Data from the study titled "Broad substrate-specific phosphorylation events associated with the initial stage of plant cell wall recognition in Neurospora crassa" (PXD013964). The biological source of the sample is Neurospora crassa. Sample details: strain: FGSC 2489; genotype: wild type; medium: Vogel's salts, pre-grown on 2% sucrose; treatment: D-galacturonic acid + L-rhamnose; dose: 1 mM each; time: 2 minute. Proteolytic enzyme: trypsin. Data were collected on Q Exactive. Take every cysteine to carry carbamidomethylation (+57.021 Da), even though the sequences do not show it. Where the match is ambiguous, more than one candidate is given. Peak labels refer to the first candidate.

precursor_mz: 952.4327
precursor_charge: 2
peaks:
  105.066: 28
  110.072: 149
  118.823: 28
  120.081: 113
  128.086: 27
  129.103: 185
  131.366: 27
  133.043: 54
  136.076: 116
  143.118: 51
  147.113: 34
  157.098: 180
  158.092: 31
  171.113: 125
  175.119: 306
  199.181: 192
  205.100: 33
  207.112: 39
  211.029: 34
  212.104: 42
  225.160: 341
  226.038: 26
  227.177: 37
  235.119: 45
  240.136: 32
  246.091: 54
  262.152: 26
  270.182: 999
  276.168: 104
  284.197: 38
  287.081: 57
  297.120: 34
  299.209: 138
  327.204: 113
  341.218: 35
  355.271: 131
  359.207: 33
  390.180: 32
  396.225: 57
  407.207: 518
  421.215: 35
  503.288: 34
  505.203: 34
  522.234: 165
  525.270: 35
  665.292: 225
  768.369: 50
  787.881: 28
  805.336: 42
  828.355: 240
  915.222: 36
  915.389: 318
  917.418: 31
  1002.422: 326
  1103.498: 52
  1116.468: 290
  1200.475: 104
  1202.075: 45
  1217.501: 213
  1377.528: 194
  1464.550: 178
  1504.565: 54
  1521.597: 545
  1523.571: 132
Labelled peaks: 175.119 -> y1 +R; 276.168 -> y2 +T; 407.207 -> y3 +M; 522.234 -> y4 +D; 665.292 -> y5 +E(me); 828.355 -> y6 +Y; 915.389 -> y7 +S; 1002.422 -> y8 +S; 1116.468 -> y9 +N; 1217.501 -> y10 +T; 1377.528 -> y11 +C; 1521.597 -> y13 +GS; 157.098 -> b2 +VG; 270.182 -> b3 +L; 158.092 -> y1-NH3; 390.180 -> y3-NH3; 505.203 -> y4-NH3; 1200.475 -> y10-NH3; 1504.565 -> y13-NH3; 129.103 -> a2; 143.118 -> int. GL-CO; 171.113 -> int. GL; 199.181 -> int. LI-CO; 227.177 -> int. LI; 284.197 -> int. GLI; 341.218 -> int. GLIG; 133.043 -> immonium C(cam); 136.076 -> immonium Y
Likeliest peptide: VGLIGSCTNSSYE(me)DMTR
Est. probability: 0.90
PTMs: methylation on E13; Chemical formula: C77H126N22O30S2; Theoretical neutral mass: 1902.8452 Da; Precursor error: +3.0 ppm; Bond coverage: 14 of 16; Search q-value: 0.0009